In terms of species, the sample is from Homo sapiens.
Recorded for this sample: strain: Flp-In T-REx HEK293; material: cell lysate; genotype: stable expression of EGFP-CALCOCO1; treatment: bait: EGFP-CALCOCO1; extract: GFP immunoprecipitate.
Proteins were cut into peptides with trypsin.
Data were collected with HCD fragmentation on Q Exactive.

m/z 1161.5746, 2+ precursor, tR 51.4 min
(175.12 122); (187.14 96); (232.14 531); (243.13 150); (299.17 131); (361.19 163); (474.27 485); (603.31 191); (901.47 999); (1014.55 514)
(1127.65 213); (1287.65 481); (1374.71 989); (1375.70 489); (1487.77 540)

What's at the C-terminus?
R, that is, arginine.

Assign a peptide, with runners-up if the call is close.
GSTVNTM(ox)QISC(cam)LLGQIELEGR
ID confidence: 0.99

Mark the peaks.
m/z 175.12: y1
m/z 232.14: y2
m/z 243.13: int. IE
m/z 299.17: int. LGQ
m/z 361.19: y3
m/z 474.27: y4
m/z 603.31: y5
m/z 901.47: y8
m/z 1014.55: y9
m/z 1127.65: y10
m/z 1287.65: y11
m/z 1374.71: y12
m/z 1487.77: y13

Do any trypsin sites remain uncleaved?
Missed cleavages: none.